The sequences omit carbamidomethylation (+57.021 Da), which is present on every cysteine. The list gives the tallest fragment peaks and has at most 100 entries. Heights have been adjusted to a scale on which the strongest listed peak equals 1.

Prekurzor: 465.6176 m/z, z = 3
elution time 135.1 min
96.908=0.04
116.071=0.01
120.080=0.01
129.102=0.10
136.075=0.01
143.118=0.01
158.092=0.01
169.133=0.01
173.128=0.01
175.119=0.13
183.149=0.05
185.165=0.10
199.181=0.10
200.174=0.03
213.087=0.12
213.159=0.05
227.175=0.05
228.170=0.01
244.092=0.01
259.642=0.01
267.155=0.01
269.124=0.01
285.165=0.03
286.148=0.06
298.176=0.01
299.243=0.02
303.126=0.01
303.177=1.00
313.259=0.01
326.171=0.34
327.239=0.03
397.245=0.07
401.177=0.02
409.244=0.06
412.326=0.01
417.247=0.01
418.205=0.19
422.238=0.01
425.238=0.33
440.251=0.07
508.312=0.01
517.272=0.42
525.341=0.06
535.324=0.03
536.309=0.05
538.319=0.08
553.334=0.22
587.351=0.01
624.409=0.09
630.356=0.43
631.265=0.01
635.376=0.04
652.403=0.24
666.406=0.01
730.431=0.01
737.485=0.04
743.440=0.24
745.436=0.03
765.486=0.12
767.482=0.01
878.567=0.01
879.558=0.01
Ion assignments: 175.119: y1 +R, 303.177: y2 +Q, 418.205: y3 +D, 517.272: y4 +V, 630.356: y5 +L, 743.440: y6 +I, 228.170: b2 +KV, 440.251: b4 +PD, 553.334: b5 +I, 652.403: b6 +V, 765.486: b7 +I, 878.567: b8 +L, 158.092: y1-NH3, 285.165: y2-H2O, 286.148: y2-NH3, 401.177: y3-NH3, 422.238: b4-H2O, 535.324: b5-H2O, 536.309: b5-NH3, 635.376: b6-NH3, 538.319: b10-NH3^2+, 200.174: a2, 525.341: a5, 624.409: a6, 185.165: internal IV-CO, 199.181: internal IL-CO, 213.087: internal PD, 213.159: internal IV, 227.175: internal IL, 244.092: internal DQ, 326.171: internal PDI, 425.238: internal VPDI
First choice: KVPDIVILVDQR (0.99)
Modified residues: none
Calculated monoisotopic mass: 1393.8293 Da
Intensity explained: 87%
Bonds covered: 9 of 11
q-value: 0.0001
Neutral mass: 1393.831 Da
Residues whose order the peaks leave open: K1-V2, P3-D4

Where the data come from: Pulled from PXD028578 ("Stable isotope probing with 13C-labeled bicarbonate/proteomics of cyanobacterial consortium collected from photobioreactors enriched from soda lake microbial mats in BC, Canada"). The sample: organism: cyanobacterial consortium (Candidatus Phormidium alkaliphilum with heterotrophic bacteria); material: cell pellet; treatment: 13C-bicarbonate (2% 13C); setting: stirred photobioreactor, 16:8 h light:dark. Proteolytic enzyme: trypsin. Instrument: Q Exactive; fragmentation: HCD.